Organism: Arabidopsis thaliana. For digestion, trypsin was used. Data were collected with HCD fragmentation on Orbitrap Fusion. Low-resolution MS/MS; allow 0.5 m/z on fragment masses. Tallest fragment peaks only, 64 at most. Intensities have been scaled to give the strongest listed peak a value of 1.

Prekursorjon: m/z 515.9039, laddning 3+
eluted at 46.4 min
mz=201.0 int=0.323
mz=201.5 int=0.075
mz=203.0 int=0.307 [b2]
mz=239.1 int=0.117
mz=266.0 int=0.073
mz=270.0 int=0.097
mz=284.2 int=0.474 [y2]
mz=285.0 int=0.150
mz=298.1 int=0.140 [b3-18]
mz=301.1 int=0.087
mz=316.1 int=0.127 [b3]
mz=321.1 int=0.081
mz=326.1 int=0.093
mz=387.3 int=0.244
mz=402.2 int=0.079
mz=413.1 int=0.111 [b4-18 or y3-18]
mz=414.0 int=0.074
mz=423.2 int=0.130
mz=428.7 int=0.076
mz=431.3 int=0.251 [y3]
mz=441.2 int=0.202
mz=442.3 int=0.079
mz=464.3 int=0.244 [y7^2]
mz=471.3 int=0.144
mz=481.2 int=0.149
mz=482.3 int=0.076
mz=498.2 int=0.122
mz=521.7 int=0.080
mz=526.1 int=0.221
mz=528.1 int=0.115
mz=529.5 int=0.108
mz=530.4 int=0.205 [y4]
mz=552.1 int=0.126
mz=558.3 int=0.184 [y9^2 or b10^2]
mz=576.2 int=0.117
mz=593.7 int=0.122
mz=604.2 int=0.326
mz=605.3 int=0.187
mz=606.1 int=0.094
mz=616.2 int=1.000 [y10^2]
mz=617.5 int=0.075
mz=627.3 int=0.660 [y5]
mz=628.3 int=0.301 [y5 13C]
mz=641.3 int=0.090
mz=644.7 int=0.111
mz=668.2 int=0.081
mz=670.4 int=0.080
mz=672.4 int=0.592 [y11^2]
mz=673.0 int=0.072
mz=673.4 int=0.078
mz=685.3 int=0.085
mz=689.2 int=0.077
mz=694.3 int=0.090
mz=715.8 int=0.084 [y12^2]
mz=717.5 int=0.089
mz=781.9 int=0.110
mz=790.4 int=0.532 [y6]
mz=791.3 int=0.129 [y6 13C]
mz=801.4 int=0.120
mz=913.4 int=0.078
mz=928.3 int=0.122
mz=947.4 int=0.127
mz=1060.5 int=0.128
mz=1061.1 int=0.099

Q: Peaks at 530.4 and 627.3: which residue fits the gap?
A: The separation is 96.9, consistent with proline (P) at residue mass 97.1.

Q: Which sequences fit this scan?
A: DSIDSTHYPVFHQ (high)